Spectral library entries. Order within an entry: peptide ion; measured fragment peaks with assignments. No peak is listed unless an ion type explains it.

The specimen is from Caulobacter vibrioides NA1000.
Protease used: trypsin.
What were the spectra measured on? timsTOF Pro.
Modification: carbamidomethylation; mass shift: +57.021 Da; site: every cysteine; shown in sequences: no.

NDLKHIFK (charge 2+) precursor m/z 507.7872
230.077  0.10 "b2"
343.161  0.16 "b3"
499.278  0.29 "parent-NH3 2+"
544.323  0.22 "y4"
580.322  0.06 "a5"
590.301  0.30 "b5-H2O"
608.314  0.08 "b5"
672.421  0.13 "y5"
721.405  0.21 "b6"
785.500  0.18 "y6"
868.471  0.09 "b7"
900.531  0.25 "y7"
1014.572  1.00 "parent"
Estimated confidence: confident

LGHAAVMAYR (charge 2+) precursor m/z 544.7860
392.198  0.08 "y3-NH3"
459.735  0.40 "y8 2+"
540.261  0.19 "y4"
639.324  0.23 "y5"
710.363  1.00 "y6"
781.400  0.76 "y7"
Estimated confidence: confident

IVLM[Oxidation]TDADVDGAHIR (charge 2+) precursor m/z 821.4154
435.158  0.28 "internal M[Oxidation]TDA"
441.723  0.14 "y8 2+"
473.282  0.66 "b4"
553.318  0.58 "y5"
574.332  0.29 "b5"
576.273  0.26 "y11-H2O 2+"
668.338  0.16 "y6"
683.341  0.73 "y13-CH4SO 2+"
706.339  0.41 "y13-H2O 2+"
715.340  1.00 "y13 2+"
767.411  0.21 "y7"
789.414  0.16 "parent-CH4SO 2+"
882.448  0.41 "y8"
935.483  0.18 "y9-H2O"
936.457  0.26 "y9-NH3"
953.480  0.78 "y9"
956.480  0.10 "b9-H2O"
1068.509  0.66 "y10"
1169.555  0.68 "y11"
Estimated confidence: confident

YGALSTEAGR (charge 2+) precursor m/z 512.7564
221.089  0.08 "b2"
286.147  0.05 "y3-NH3"
405.208  0.04 "b4"
432.221  0.07 "y4"
504.246  0.06 "parent-NH3 2+"
515.251  0.07 "y5-H2O"
533.268  0.36 "y5"
602.299  0.07 "y6-H2O"
620.298  1.00 "y6"
733.378  0.45 "y7"
786.409  0.07 "y8-H2O"
804.422  0.40 "y8"
843.426  0.10 "y9-H2O"
861.444  0.56 "y9"
Estimated confidence: confident